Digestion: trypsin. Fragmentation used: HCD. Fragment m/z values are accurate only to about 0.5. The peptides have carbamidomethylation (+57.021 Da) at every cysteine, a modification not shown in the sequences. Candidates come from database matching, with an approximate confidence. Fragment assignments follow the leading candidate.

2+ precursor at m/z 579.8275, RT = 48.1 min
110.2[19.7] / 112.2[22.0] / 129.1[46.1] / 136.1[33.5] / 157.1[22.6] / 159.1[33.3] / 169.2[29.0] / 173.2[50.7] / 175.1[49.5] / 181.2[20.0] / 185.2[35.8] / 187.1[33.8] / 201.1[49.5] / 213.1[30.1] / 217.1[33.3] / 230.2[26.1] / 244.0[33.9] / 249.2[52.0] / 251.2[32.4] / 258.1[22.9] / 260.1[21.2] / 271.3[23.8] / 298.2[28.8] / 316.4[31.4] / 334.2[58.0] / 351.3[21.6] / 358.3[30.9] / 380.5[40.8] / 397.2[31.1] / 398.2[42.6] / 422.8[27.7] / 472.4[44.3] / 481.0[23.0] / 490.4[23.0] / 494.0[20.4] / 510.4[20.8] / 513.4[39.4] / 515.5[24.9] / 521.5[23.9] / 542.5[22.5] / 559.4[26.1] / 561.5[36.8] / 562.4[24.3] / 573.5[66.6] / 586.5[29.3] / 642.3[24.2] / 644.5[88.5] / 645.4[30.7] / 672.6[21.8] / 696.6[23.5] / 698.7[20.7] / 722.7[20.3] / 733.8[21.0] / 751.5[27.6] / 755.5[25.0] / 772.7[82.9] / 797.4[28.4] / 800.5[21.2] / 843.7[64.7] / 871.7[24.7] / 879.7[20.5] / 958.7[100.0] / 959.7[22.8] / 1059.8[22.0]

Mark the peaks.
y1 175.1; y4 472.4; y5 573.5; y6 644.5; y7 772.7; y8 843.7; y9 958.7; y10 1059.8; b2 201.1; b3 316.4; b5 515.5; b6 586.5; b8 800.5; y1-H2O 157.1; y7-NH3 755.5; b3-H2O 298.2; a2 173.2; y6 isotope 645.4; y9 isotope 959.7

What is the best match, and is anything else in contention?
1) VTDAQATLLAR (very high, 99%)

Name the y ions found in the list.
y1, y4, y5, y6, y7, y8, y9 and y10.